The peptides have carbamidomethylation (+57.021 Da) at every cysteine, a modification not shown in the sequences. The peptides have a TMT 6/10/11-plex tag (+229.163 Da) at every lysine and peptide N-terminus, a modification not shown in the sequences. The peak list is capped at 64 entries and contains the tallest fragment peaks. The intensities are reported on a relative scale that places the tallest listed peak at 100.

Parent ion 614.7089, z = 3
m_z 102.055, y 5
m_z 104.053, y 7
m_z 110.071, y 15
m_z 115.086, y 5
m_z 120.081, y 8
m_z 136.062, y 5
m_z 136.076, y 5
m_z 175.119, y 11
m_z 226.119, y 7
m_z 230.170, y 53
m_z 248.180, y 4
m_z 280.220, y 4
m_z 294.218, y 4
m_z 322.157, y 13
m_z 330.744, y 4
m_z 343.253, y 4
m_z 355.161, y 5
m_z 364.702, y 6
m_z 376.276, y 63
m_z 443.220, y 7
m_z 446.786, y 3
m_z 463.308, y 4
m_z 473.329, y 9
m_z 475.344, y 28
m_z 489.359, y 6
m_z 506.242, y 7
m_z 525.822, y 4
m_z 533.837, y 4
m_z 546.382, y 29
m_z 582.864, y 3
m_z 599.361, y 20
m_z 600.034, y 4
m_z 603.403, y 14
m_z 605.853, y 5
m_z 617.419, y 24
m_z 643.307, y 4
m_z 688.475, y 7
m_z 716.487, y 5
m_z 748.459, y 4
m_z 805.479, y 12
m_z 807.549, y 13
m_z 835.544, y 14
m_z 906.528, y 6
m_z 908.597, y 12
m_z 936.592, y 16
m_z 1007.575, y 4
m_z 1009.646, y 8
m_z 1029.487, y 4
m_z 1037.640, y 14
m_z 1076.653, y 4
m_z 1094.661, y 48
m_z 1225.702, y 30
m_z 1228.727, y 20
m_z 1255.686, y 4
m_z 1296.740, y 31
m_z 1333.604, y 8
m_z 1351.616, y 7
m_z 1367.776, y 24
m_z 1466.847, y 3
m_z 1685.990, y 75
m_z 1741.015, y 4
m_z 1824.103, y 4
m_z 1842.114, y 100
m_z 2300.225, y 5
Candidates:
  KTFTTGMAAVK [high, 99%]
Formula: C75[13C]12H147N16[15N]3O21S
Calculated monoisotopic mass: 1841.1053 Da
Error: -0.2 ppm
Intensity explained: 64%
Species: Homo sapiens
Observed mass: 1841.105 Da
Stretches of unproven order: none
Matched peaks: 376.276 is y1+ +K; 475.344 is y2+ +V; 546.382 is y3+ +A; 617.419 is y4+ +A; 748.459 is y5+ +M; 805.479 is y6+ +G; 906.528 is y7+ +T; 1007.575 is y8+ +T; 1255.686 is y10+ +TF; 294.218 is b1++ +K; 688.475 is b2+ +T; 835.544 is b3+ +F; 936.592 is b4+ +T; 1037.640 is b5+ +T; 1094.661 is b6+ +G; 1225.702 is b7+ +M; 1296.740 is b8+ +A; 1367.776 is b9+ +A; 1466.847 is b10+ +V; 1076.653 is b6-H2O+; 807.549 is a3+; 908.597 is a4+; 1009.646 is a5+; 1842.114 is prec+; 104.053 is M immonium; 120.081 is F immonium; 230.170 is tag ion

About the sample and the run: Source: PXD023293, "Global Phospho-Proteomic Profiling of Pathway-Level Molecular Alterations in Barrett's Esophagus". Sampled organism(s): Homo sapiens. Sample details: material: esophageal biopsy; multiplexed: Barrett's esophagus, paired adjacent normal and non-Barrett's control biopsies. Digestion of the proteins employed trypsin. The spectra were recorded on Q Exactive HF-X. The software merged each recognised isotope cluster into one peak at charge 1.